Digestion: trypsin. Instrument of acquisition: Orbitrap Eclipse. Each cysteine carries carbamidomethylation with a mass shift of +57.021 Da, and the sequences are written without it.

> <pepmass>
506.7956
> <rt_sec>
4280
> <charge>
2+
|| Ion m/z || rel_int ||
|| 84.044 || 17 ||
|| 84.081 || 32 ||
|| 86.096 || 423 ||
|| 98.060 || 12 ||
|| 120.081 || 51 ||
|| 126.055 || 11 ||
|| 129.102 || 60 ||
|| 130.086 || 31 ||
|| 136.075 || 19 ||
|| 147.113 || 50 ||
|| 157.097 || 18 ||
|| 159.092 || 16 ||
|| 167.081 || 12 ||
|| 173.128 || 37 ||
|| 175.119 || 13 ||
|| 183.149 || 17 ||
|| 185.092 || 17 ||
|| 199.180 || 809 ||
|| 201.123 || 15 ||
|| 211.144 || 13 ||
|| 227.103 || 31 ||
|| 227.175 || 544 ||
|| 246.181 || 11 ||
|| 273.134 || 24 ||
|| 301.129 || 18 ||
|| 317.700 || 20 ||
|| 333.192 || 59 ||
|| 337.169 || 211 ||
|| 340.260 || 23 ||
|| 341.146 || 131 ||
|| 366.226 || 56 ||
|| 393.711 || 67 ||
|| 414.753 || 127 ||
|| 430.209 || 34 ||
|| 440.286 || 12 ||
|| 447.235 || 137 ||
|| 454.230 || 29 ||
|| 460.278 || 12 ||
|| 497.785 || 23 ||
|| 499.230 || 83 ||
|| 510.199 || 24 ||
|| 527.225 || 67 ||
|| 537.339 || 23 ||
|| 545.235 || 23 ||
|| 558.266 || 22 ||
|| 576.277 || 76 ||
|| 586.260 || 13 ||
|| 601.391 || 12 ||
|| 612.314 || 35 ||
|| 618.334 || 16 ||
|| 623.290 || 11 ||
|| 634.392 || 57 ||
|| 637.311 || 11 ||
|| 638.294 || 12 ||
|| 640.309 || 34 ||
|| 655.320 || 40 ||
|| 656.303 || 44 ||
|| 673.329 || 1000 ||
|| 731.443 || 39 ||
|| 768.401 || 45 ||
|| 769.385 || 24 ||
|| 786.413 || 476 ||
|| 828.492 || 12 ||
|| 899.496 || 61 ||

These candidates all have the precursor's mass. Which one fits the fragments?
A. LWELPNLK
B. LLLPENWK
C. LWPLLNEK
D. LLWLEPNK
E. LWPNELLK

Best fit: B

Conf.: 0.99
Peak annotations:
- immonium E-H2O, 84.044
- immonium K-NH3, 84.081
- immonium L/I, 86.096
- y1-H2O, 129.102
- y1-NH3, 130.086
- y1, 147.113
- immonium W, 159.092
- int LP-CO, 183.149
- a2, 199.180
- int LP, 211.144
- int PE, 227.103
- b2, 227.175
- int NW-CO, 273.134
- int NW, 301.129
- y2, 333.192
- y5^2+, 337.169
- b3, 340.260
- int PEN, 341.146
- y6^2+, 393.711
- y3-NH3, 430.209
- y3, 447.235
- int LPEN, 454.230
- p-H2O^2+, 497.785
- int PENW, 527.225
- y4-H2O, 558.266
- y4, 576.277
- y5-H2O, 655.320
- y5-NH3, 656.303
- y5, 673.329
- y6-H2O, 768.401
- y6-NH3, 769.385
- y6, 786.413
- y7, 899.496